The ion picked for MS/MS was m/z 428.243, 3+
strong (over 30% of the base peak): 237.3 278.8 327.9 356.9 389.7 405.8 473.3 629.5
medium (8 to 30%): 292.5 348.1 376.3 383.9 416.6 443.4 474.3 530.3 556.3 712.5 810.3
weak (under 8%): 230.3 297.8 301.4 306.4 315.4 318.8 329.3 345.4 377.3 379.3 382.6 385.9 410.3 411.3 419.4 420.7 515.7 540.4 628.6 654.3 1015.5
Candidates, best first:
1. (+229.16)-VNSVT(+79.97)PK(+229.16) 98%
Monoisotopic mass: 1281.7099 Da | Species: Homo sapiens | Stretches of unproven order: none
What each peak is: 376.3 -> y1 | 473.3 -> y2 | 237.3 -> y2++ | 654.3 -> y3 | 327.9 -> y3++ | 420.7 -> y5++ | 329.3 -> b1 | 443.4 -> b2 | 530.3 -> b3 | 629.5 -> b4 | 315.4 -> b4++ | 810.3 -> b5 | 405.8 -> b5++ | 556.3 -> y3-H3PO4 | 278.8 -> y3-H3PO4++ | 306.4 -> b4-H2O++ | 712.5 -> b5-H3PO4 | 356.9 -> b5-H3PO4++ | 301.4 -> a1 | 474.3 -> y2 isotope

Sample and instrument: Species sampled: Homo sapiens. Proteolysis was carried out with trypsin. Instrument: Orbitrap Fusion Lumos; fragmentation: CID. MS2 resolution: low (0.5 m/z tolerance).